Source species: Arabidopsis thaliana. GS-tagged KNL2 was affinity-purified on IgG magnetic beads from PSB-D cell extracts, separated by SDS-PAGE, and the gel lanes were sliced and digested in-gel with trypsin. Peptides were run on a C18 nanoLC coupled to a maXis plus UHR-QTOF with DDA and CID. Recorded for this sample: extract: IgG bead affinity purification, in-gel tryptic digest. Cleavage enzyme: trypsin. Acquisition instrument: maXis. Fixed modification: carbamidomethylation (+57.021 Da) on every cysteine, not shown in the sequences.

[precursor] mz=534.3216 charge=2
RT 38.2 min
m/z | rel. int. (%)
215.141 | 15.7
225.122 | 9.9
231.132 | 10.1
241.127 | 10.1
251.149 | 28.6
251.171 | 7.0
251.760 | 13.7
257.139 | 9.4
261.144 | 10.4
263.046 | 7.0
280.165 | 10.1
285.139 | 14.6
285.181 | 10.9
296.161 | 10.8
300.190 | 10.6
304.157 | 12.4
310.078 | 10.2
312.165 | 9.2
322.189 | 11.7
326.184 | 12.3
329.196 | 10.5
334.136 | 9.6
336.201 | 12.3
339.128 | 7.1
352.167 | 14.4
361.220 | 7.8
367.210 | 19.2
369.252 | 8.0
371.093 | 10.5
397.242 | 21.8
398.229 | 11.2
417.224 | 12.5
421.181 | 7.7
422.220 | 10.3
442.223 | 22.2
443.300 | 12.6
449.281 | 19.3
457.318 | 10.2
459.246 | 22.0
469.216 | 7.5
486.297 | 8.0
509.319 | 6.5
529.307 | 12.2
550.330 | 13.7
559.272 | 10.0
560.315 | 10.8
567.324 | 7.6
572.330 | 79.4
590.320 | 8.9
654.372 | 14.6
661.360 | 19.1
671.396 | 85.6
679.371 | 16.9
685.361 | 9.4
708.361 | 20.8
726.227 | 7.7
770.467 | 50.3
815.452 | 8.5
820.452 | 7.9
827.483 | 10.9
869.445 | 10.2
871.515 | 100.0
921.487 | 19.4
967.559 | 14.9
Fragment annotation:
m/z 322.19: y2
m/z 459.25: y3
m/z 572.33: y4
m/z 671.40: y5
m/z 336.20: y5++
m/z 770.47: y6
m/z 871.52: y7
m/z 397.24: b4
m/z 442.22: y3-NH3
m/z 654.37: y5-NH3
m/z 280.17: b3-H2O
m/z 369.25: a4
m/z 251.15: int(LH)
m/z 300.19: int(TVV)
Top hit: VPTVVLHFR, 99%
Mods: none | Formula: C51H82N14O11 | Theoretical neutral mass: 1066.6287 Da | Explained intensity: 46% | Backbone bonds with an ion: 6 of 8 | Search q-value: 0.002 | Neutral mass: 1066.629 Da | Order not shown by the fragments: V1-P2, F8-R9